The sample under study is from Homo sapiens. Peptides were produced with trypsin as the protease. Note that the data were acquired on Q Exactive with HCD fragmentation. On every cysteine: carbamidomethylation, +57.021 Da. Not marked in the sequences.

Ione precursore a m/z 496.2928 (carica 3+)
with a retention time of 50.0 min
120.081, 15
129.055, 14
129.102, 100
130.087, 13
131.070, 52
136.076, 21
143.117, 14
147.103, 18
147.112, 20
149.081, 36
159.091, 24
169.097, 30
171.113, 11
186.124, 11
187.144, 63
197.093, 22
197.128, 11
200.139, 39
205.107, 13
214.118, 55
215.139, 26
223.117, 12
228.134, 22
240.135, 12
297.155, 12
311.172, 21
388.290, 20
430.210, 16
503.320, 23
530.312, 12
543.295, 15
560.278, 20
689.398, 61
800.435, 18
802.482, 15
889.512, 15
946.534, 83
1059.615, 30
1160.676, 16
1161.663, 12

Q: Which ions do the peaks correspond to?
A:
147.11	y_1
388.29	y_3
503.32	y_4
689.40	y_5
802.48	y_6
889.51	y_7
946.53	y_8
1059.62	y_9
530.31	y_9++
1160.68	y_10
214.12	b_2
129.10	y_1-H2O
130.09	y_1-NH3
197.09	b_2-NH3
186.12	a_2
143.12	internal LG-CO
171.11	internal LG
187.14	internal LT-CO
197.13	internal LT-H2O
200.14	internal NL-CO
215.14	internal LT
228.13	internal NL
430.21	internal WDK
543.30	internal IWDK
159.09	imm W

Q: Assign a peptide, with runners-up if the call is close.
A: VNLTLGSIWDKIK, confident, 99%

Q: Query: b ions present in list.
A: b2.